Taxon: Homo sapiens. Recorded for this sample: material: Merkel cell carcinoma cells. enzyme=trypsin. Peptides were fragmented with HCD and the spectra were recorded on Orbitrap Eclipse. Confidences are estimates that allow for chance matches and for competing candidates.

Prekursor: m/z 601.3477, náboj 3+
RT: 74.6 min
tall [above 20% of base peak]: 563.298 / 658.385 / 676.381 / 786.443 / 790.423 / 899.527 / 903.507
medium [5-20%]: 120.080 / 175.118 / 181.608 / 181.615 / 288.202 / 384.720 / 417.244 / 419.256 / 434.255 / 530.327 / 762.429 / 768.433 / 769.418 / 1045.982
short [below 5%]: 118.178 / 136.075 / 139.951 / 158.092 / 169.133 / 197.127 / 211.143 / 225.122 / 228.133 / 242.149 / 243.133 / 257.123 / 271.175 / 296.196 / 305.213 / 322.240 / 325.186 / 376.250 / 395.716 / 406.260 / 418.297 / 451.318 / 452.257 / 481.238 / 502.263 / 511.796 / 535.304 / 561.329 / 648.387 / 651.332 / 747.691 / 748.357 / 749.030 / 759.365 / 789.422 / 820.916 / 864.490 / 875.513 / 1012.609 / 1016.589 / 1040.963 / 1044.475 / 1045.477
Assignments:
175.118 → y1 +R
288.202 → y2 +L
417.244 → y3 +E
530.327 → y4 +L
658.385 → y6 +GA
786.443 → y7 +Q
899.527 → y8 +I
1012.609 → y9 +I
434.255 → b1 +[TMTpro]-E
563.298 → b2 +E
676.381 → b3 +L
790.423 → b4 +N
903.507 → b5 +I
1016.589 → b6 +I
158.092 → y1-17
271.175 → y2-17
768.433 → y7-18
769.418 → y7-17
384.720 → y7-18^2
406.260 → a1
535.304 → a2
648.387 → a3
762.429 → a4
875.513 → a5
225.122 → EL-18 internal
228.133 → LN internal
242.149 → IQ internal
243.133 → EL internal
257.123 → QGA internal
305.213 → cleaved tag
Possible peptides:
1. [TMTpro]-EELNIIQGALELR [0.99]
Modified residues: a TMTpro tag on the N-terminus
Molecular formula: C73[13C]7H137N19[15N]2O25
Calculated mass: 1801.0270 Da
Precursor mass error: -3.2 ppm
Backbone bonds with an ion: 11 of 12
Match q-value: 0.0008
Neutral mass: 1801.021 Da
Residues the ladder does not order: G8-A9